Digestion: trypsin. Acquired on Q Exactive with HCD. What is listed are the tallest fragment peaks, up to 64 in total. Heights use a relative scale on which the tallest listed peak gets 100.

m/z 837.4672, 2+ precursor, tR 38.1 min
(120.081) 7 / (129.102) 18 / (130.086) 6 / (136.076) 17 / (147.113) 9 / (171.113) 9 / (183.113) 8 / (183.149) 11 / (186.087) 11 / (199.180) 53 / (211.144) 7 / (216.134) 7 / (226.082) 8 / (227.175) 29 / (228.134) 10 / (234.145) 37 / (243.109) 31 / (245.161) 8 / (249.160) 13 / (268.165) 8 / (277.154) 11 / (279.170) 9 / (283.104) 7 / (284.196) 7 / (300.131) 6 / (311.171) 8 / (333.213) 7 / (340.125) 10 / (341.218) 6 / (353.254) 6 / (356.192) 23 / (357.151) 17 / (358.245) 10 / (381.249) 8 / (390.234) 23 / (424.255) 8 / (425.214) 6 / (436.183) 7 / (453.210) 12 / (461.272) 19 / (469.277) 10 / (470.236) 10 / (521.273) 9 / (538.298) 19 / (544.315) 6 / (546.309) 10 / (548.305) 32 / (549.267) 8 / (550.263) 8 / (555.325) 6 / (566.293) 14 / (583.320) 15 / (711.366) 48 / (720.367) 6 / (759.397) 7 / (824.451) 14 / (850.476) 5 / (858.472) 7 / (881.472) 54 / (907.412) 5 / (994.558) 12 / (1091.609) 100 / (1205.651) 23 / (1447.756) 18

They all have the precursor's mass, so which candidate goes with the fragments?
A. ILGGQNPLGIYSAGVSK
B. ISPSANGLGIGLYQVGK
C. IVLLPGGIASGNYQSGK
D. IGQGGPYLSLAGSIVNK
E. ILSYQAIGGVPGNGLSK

A, peptide ILGGQNPLGIYSAGVSK. b and y ion matches: 20 for A, 1 for B, 1 for C, 3 for D and 4 for E.

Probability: 99%
Fragment assignments:
| m/z | ion |
|---|---|
| 147.113 | y1 +K |
| 234.145 | y2 +S |
| 333.213 | y3 +V |
| 390.234 | y4 +G |
| 461.272 | y5 +A |
| 548.305 | y6 +S |
| 711.366 | y7 +Y |
| 824.451 | y8 +I |
| 881.472 | y9 +G |
| 994.558 | y10 +L |
| 1091.609 | y11 +P |
| 546.309 | y11^2 |
| 1205.651 | y12 +N |
| 1447.756 | y15 +GGQ |
| 227.175 | b2 +IL |
| 284.196 | b3 +G |
| 341.218 | b4 +G |
| 469.277 | b5 +Q |
| 583.320 | b6 +N |
| 850.476 | b9 +PLG |
| 129.102 | y1-H2O |
| 130.086 | y1-NH3 |
| 216.134 | y2-H2O |
| 566.293 | b6-NH3 |
| 199.180 | a2 |
| 555.325 | a6 |
| 171.113 | int. LG |
| 183.149 | int. PL-CO |
| 186.087 | int. GQ |
| 211.144 | int. PL |
| 228.134 | int. LGG |
| 243.109 | int. QN |
| 249.160 | int. IY-CO |
| 268.165 | int. PLG |
| 277.154 | int. IY |
| 300.131 | int. GQN |
| 356.192 | int. LGGQ |
| 357.151 | int. GGQN |
| 381.249 | int. PLGI |
| 544.315 | int. PLGIY |
| 136.076 | immonium Y |